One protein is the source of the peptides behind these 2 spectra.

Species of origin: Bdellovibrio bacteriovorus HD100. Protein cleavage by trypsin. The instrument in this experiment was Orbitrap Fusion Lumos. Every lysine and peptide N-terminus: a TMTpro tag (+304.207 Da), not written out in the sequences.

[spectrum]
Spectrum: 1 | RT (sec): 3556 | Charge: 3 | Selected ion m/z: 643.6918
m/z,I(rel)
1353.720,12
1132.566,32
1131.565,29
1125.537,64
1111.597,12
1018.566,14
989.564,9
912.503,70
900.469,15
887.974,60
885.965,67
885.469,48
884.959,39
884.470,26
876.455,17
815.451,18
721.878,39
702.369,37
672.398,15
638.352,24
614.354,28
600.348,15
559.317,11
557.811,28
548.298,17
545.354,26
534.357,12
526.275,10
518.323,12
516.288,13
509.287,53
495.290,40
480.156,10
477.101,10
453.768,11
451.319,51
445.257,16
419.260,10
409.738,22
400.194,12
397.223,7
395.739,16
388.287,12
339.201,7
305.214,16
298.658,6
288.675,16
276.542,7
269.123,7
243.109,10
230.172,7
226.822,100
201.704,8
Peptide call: RDLEAQPLWVNQR
Probability correct: 0.99
Alternatives: none found
Assignments:
- y4, 516.288
- y5, 702.369
- y6, 815.451
- y7, 912.503
- y9, 1111.597
- y11, 1353.720
- b2^2+, 288.675
- b4^2+, 409.738
- b5^2+, 445.257
- b6^2+, 509.287
- b7^2+, 557.811
- b8^2+, 614.354
- y3-NH3, 400.194
- b2-NH3, 559.317
- b3-NH3, 672.398
- int(QPL), 339.201
- int(PLW), 397.223
- whole tag, 305.214

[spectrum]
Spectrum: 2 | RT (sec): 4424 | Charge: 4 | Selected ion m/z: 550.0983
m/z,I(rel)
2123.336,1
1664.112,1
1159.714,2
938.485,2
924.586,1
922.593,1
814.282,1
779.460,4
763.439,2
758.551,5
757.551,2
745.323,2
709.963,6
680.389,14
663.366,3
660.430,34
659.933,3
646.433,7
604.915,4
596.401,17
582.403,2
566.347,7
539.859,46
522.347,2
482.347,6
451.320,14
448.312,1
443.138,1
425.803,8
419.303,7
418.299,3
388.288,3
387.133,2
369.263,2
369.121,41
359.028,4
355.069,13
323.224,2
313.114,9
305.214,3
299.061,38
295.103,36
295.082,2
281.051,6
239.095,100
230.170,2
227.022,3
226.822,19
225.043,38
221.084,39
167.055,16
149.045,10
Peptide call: KLIDLQVVNDK
Probability correct: 0.99
Alternatives: none found
Assignments:
- y1, 451.320
- y2, 566.347
- y3, 680.389
- y4, 779.460
- b1^2+, 369.263
- b2^2+, 425.803
- b3^2+, 482.347
- b4^2+, 539.859
- b5^2+, 596.401
- b6^2+, 660.430
- b7^2+, 709.963
- y3-NH3, 663.366
- whole tag, 305.214

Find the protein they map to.
Uncharacterized protein (Bd0086, Q6MRJ3).

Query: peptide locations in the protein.
RDLEAQPLWVNQR (178-190), KLIDLQVVNDK (440-450).

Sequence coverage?
24 out of 692 residues (3%).